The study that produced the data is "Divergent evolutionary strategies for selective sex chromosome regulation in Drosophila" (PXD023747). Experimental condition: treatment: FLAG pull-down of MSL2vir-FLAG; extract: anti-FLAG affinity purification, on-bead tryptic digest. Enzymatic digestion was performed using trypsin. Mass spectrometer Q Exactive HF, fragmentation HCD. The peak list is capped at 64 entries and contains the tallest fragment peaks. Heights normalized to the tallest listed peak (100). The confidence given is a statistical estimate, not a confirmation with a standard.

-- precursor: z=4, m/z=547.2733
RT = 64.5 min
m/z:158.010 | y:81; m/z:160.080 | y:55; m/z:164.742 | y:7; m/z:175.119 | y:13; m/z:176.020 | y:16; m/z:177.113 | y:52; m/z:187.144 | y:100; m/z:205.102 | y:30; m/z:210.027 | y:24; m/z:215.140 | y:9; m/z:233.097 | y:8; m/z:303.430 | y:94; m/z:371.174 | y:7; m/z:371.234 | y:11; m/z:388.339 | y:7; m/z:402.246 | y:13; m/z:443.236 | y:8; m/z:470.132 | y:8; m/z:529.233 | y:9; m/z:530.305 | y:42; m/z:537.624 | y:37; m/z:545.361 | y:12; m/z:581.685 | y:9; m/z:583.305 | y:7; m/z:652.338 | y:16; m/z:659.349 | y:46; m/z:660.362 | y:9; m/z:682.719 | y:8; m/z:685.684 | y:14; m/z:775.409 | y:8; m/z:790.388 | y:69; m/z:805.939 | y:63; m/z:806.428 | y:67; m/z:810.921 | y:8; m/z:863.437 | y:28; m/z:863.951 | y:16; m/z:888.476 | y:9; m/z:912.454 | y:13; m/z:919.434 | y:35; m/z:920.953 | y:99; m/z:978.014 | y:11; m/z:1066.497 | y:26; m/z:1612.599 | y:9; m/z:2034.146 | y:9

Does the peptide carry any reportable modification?
No, none.

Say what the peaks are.
175.119 y_1
187.144 int. TL-CO
205.102 a_2
215.140 int. TL
233.097 b_2
402.246 y_3
530.305 y_4
537.624 y_12+++
545.361 int. FRIK
659.349 y_5
685.684 y_16+++
790.388 y_6
805.939 y_12++
863.437 y_13++
912.454 y_14-NH3++
919.434 y_7
920.953 y_14++
1066.497 y_8

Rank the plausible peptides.
MTLDDFRIKFEMEQNLR
Probability correct: 0.99

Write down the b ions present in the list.
b2.

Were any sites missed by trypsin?
No cut occurred after R7 and K9, so the count is 2.

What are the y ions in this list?
y1, y3, y4, y5, y6, y7, y8, y12, y13, y14 and y16.

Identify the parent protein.
Keratin, type I cytoskeletal 9 (KRT9, P35527, Homo sapiens), residues 234 to 250.